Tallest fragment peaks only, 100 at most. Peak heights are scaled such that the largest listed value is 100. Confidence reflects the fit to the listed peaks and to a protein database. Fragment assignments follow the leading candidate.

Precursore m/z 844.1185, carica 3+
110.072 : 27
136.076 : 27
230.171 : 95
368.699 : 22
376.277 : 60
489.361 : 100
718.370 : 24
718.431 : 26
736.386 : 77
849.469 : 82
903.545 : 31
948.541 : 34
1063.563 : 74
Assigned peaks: 376.277 (y1 +K(tmt)), 489.361 (y2 +L), 903.545 (y7), 736.386 (b5), 849.469 (b6 +L), 948.541 (b7 +V), 1063.563 (b8 +D), 718.370 (b5-H2O), 136.076 (imm Y), 230.171 (tag ion)
Top candidate: (tmt)-SFGNTLVDVC(cam)AYAGSGNVLK(tmt) 90%
Modifications: a TMT 6/10/11-plex tag on the N-terminus, carbamidomethylation on C10 and a TMT 6/10/11-plex tag on K20; Formula: C106[13C]8H182N26[15N]2O34S; Monoisotopic mass: 2529.3303 Da; Matched intensity: 89%; Backbone bonds with an ion: 7 of 19; Source protein: 26S proteasome non-ATPase regulatory subunit 2 (psmd2, Q6PHK7); Organism: Danio rerio

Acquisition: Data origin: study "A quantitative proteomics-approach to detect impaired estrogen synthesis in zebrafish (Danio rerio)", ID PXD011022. The biological material was derived from Danio rerio. Proteolytic enzyme: trypsin. Acquired on Q Exactive.